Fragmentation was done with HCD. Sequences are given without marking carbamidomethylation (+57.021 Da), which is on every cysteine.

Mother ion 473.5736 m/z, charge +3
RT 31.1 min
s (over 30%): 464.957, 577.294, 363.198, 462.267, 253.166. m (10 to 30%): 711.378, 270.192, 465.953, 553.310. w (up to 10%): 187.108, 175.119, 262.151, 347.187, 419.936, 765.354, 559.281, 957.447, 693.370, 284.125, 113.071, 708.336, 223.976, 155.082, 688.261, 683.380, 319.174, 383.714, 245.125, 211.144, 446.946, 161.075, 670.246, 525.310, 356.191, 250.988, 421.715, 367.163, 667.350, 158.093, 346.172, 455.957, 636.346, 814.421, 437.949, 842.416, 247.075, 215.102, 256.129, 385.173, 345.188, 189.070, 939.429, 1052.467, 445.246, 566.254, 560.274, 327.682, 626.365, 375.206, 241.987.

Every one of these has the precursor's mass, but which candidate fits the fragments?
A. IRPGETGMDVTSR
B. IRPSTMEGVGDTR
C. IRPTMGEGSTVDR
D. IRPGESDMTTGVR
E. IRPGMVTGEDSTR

IRPGETGMDVTSR, option A.

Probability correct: 99%
Fragment annotation: 155.082 (int PG), 158.093 (y1-NH3), 161.075 (int GM-CO), 175.119 (y1), 187.108 (int DV-CO), 189.070 (int GM), 215.102 (int DV), 245.125 (y2-NH3), 247.075 (int MD), 253.166 (b2-NH3), 262.151 (y2), 270.192 (b2), 284.125 (int PGE), 327.682 (b6++), 345.188 (y3-H2O), 346.172 (y3-NH3), 347.187 (b7-H2O++), 356.191 (b7++), 363.198 (y3), 385.173 (int PGET), 421.715 (b8++), 462.267 (y4), 525.310 (a5), 553.310 (b5), 559.281 (y5-H2O), 566.254 (y11-H2O++), 577.294 (y5), 636.346 (b6-H2O), 683.380 (a7), 693.370 (b7-H2O), 708.336 (y6), 711.378 (b7), 765.354 (y7), 814.421 (a8), 842.416 (b8), 939.429 (b9-H2O), 957.447 (b9), 1052.467 (y10)